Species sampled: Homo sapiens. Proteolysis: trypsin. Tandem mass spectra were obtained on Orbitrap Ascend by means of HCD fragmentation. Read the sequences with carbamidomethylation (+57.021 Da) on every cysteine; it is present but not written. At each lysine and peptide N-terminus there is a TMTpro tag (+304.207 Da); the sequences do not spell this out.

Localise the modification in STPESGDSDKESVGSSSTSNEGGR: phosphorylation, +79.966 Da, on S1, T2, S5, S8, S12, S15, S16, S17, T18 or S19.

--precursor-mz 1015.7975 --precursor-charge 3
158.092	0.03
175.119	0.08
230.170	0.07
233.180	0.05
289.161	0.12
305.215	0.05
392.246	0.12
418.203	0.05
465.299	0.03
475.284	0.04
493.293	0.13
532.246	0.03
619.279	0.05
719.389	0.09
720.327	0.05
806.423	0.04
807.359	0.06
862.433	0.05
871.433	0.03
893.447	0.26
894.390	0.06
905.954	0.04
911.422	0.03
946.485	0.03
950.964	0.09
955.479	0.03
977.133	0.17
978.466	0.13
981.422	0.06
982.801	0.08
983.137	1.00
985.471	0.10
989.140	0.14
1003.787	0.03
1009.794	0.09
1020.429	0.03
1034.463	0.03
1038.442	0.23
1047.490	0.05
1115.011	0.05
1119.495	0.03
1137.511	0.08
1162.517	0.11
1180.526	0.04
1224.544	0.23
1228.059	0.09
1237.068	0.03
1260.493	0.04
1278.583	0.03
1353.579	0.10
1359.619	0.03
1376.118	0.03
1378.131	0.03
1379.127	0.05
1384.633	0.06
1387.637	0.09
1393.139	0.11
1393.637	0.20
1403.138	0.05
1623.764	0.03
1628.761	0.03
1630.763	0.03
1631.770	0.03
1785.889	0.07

b5 at 806.423, b7 at 978.466 and y17^2 at 1034.463 will fit S8 but will not fit S5. Ion(s) y15^2 at 893.447, y13 at 1224.544 and y14 at 1353.579: match for S8, no match for S12. Fits S8, not T2: b2 at 493.293, b4 at 719.389 and b7 at 978.466. The site of modification is S8; the peptide is STPESGDS(ph)DKESVGSSSTSNEGGR.

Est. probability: 99%
Fragment matches: 158.092 is y1-17, 175.119 is y1, 289.161 is y3, 305.215 is whole tag, 392.246 is b1, 418.203 is y4, 465.299 is a2, 475.284 is b2-18, 493.293 is b2, 532.246 is y5, 619.279 is y6, 719.389 is b4, 720.327 is y7, 806.423 is b5, 807.359 is y8, 862.433 is b11-98^2, 893.447 is y15^2, 894.390 is y9, 905.954 is b12-98^2, 911.422 is b11^2, 950.964 is y16^2, 955.479 is b13-98^2, 978.466 is b7, 981.422 is y10, 983.137 is prec-98^3, 985.471 is y17-98^2, 1009.794 is prec-18^3, 1020.429 is y11-18, 1034.463 is y17^2, 1038.442 is y11, 1047.490 is b8-98, 1115.011 is y20-98^2, 1119.495 is y12-18, 1137.511 is y12, 1162.517 is b9-98, 1224.544 is y13, 1228.059 is y22-98^2, 1260.493 is b9, 1278.583 is y23-98^2, 1353.579 is y14, 1785.889 is y15